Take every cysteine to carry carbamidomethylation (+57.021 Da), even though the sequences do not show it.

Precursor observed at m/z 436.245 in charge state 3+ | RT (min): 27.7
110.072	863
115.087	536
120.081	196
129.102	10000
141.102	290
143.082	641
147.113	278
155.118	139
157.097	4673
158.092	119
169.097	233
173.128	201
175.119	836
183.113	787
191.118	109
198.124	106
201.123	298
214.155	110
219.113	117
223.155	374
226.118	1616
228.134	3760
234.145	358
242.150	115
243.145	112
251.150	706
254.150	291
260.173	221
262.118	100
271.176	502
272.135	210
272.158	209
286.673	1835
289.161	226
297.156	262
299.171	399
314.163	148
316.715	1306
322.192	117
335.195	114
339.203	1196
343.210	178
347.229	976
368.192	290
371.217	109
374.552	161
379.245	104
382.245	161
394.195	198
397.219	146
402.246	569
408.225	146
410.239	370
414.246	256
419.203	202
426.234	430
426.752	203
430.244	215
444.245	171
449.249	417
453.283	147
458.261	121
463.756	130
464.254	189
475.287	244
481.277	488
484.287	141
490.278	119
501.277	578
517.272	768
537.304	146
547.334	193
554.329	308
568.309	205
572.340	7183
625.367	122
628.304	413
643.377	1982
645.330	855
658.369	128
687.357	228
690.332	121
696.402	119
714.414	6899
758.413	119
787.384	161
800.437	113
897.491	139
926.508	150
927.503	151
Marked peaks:
175.119	y_1
343.210	y_3
414.246	y_4
501.277	y_5
800.437	y_7
897.491	y_8
449.249	y_8^2+
169.097	b_2
297.156	b_3
410.239	b_4
158.092	y_1-NH3
397.219	y_4-NH3
141.102	a_2
382.245	a_4
430.244	parent-H2O^3+
Suggested sequence: APQIPGK(+114.04)SAAPR, probable
Modified residues: a diglycine remnant of ubiquitin on K7
Monoisotopic mass: 1305.7153 Da
Intensity explained: 7%
Bond coverage: 8 of 11
Protein's organism: Phaffia rhodozyma
Measured neutral mass: 1305.713 Da
Looks chimeric with: HLKPAIQDINR, 3+, precursor 435.59. Ions: b_2 251.150, y_2 289.161, b_3 379.245, y_3 402.246, y_4 517.272, b_5 547.334, y_5 645.330, y_6 758.413, y_8 926.508

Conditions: Biological source: Phaffia rhodozyma. Sample details: strain: CBS 6938; material: cells; time: 12 h culture; extract: K-ε-GG ubiquitin remnant peptide enrichment. The protease used was trypsin. Which instrument and fragmentation? Q Exactive HF-X and HCD.